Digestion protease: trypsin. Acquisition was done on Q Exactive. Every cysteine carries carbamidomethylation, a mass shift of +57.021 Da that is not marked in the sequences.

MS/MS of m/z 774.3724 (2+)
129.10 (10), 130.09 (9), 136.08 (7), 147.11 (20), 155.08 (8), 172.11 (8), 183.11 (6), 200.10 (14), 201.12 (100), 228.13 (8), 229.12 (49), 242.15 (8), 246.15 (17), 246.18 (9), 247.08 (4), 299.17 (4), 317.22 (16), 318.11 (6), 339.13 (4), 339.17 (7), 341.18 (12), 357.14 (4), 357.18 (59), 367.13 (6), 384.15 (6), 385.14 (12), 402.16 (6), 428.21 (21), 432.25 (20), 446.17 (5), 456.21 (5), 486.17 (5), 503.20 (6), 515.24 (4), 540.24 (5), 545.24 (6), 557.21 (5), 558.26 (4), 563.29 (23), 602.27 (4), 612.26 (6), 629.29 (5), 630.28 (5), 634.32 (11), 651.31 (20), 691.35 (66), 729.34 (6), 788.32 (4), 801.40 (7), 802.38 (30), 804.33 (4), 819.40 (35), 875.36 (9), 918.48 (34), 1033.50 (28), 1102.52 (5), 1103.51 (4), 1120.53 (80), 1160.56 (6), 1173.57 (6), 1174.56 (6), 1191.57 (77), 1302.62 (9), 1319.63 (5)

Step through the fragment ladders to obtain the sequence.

The precursor sits at m/z 774.3724 with charge 2+, so the neutral mass is 1546.730 Da.

Reading the y ions from the C-terminus, with water plus a proton (19.018) as the start:
y1 147.11: +128.09 = K
y2 246.18: +99.07 = V
y3 317.22: +71.04 = A
y4 432.25: +115.03 = D
y5 563.29: +131.04 = M
y6 634.32: +71.03 = A
y7 691.35: +57.03 = G
y8 819.40: +128.05 = Q
y9 918.48: +99.08 = V
y10 1033.50: +115.02 = D
y11 1120.53: +87.03 = S
y12 1191.57: +71.04 = A
y13 1319.63: +128.06 = Q
The gap from the last y ion to the whole peptide (MH+) is 228.11, which corresponds to possibly D + L/I, or E + V, or M + P (order not shown)

Series: b; read from: N-terminus; start: a proton (1.007):
b2 229.12: +228.11 = possibly D + L/I, or E + V, or M + P (order not shown)
b3 357.18: +128.06 = Q
b4 428.21: +71.03 = A
b5 515.24: +87.03 = S
b7 729.34: +214.10 = possibly D + V (order not shown)

These singly charged ions give only part of the sequence: {228.11}QASDVQGAMDAVK.

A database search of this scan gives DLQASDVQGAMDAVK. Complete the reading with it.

DL weighs 228.111, for the gap of 228.11.
The peptide's calculated mass is 1546.730 Da.

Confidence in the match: confident, 99%
Fragment annotation: y1-18 129.10, y1-17 130.09, y1 147.11, int(QA-28) 172.11, int(QA) 200.10, a2 201.12, int(VQ) 228.13, b2 229.12, int(LQ) 242.15, y2 246.18, int(MD) 247.08, y3 317.22, int(AMD) 318.11, b3-18 339.17, b3 357.18, int(QASD) 402.16, b4 428.21, y4 432.25, b5 515.24, y5 563.29, b6-18 612.26, y6 634.32, y13-18^2 651.31, y7 691.35, b7 729.34, y8-18 801.40, y8-17 802.38, y8 819.40, y9 918.48, y10 1033.50, y11-18 1102.52, y11-17 1103.51, y11 1120.53, y12-18 1173.57, y12-18+i 1174.56, y12 1191.57, y13 1319.63